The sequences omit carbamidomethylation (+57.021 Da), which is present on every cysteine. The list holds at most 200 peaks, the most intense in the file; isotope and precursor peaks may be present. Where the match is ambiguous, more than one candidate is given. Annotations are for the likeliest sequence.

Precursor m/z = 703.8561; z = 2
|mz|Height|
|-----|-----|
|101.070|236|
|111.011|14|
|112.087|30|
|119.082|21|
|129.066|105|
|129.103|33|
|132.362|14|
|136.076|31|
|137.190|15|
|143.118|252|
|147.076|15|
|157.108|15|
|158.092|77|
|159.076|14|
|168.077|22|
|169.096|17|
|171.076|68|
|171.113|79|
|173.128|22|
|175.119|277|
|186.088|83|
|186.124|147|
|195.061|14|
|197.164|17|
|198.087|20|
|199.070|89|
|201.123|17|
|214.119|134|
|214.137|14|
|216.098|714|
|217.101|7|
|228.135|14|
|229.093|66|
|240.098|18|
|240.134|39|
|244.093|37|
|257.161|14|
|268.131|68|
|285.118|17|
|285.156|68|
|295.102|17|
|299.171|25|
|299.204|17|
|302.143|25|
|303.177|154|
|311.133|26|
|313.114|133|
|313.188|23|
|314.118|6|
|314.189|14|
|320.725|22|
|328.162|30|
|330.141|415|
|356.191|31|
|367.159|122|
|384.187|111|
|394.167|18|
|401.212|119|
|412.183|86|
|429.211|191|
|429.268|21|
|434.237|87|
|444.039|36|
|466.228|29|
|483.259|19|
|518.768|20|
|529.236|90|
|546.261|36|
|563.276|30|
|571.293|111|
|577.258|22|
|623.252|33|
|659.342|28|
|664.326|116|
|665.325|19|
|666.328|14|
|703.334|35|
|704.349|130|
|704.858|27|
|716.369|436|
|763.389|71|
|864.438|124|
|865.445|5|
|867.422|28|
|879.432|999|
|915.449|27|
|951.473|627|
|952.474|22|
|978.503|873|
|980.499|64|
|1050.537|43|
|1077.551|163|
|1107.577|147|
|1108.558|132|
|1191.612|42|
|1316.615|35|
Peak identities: 175.119 is y1+ +R | 303.177 is y2+ +Q | 546.261 is y4+ +NE | 659.342 is y5+ +I | 716.369 is y6+ +G | 879.432 is y7+ +Y | 978.503 is y8+ +V | 1191.612 is y10+ +NV | 216.098 is b2+ +TN | 330.141 is b3+ +N | 429.211 is b4+ +V | 157.108 is y1-H2O+ | 158.092 is y1-NH3+ | 529.236 is y4-NH3+ | 198.087 is b2-H2O+ | 199.070 is b2-NH3+ | 313.114 is b3-NH3+ | 412.183 is b4-NH3+ | 302.143 is a3+ | 401.212 is a4+ | 143.118 is int. GI-CO | 171.113 is int. GI | 186.124 is int. NV-CO | 214.119 is int. NV | 228.135 is int. IN | 229.093 is int. NN | 244.093 is int. NE | 285.156 is int. GIN | 313.188 is int. NVV | 328.162 is int. NNV | 101.070 is immonium Q | 112.087 is immonium R-NH3 | 136.076 is immonium Y | 217.101 is b2+ isotope | 314.118 is b3-NH3+ isotope
Possible identities:
* TNNVVYGINEQR	confident
Modifications: none
Elemental formula: C59H95N19O21
Calculated monoisotopic mass: 1405.6950 Da
Precursor error: +1.9 ppm
Explained intensity: 64%
Residues the ladder does not order: T1-N2, N9-E10

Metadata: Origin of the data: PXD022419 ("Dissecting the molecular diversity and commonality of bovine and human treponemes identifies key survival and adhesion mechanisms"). The sample: material: cell pellet. Enzymatic digestion was performed using trypsin. Data were collected on Q Exactive.